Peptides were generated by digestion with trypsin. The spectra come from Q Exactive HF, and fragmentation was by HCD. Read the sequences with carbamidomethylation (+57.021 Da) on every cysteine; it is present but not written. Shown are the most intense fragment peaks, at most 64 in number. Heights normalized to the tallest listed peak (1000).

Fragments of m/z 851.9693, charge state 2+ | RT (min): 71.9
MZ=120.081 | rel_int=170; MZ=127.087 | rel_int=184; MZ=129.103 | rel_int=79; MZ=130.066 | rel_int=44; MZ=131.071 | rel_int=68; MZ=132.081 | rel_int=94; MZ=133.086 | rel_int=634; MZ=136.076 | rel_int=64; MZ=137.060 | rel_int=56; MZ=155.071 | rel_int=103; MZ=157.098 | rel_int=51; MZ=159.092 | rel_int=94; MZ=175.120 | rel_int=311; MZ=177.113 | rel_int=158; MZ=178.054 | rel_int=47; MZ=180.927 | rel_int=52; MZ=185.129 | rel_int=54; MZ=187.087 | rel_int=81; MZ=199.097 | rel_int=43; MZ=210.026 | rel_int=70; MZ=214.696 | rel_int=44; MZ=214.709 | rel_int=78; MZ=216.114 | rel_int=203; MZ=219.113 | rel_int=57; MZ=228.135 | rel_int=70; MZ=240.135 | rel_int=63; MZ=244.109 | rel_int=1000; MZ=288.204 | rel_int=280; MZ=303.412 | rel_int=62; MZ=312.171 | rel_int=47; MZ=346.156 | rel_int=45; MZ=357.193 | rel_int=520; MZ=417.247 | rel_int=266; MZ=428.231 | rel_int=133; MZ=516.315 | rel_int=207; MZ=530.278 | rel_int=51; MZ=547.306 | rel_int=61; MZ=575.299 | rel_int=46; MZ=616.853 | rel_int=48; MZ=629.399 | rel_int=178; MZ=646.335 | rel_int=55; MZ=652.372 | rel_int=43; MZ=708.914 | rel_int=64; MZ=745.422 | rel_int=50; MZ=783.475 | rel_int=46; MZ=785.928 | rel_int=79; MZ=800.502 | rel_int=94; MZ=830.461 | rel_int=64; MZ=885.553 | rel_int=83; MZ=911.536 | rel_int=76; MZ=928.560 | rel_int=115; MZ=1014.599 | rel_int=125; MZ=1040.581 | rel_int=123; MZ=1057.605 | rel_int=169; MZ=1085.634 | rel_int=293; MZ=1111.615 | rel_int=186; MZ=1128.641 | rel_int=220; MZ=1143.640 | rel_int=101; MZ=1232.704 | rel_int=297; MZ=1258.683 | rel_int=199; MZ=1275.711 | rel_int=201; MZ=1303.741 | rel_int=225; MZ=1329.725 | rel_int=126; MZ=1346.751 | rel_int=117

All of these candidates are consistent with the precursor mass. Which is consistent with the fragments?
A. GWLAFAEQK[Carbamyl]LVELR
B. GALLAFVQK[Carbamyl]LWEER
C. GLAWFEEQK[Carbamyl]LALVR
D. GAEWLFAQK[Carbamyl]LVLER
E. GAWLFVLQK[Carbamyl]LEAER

(A)

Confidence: 90%
Assigned peaks: 244.11 [b2], 357.19 [b3], 175.12 [y1], 288.20 [y2], 417.25 [y3], 1128.64 [y9], 516.32 [y4], 216.11 [a2], 1275.71 [y10], 1258.68 [y10-NH3], 1111.62 [y9-NH3], 629.40 [y5], 120.08 [imm(F)], 1057.61 [y8], 428.23 [b4], 1329.73 [y11-NH3], 1040.58 [y8-NH3], 1346.75 [y11], 928.56 [y7], 800.50 [y6], 159.09 [imm(W)], 911.54 [y7-NH3], 547.31 [a5], 219.11 [internal AF], 646.34 [b6], 185.13 [internal LA], 575.30 [b5], 783.48 [y6-NH3]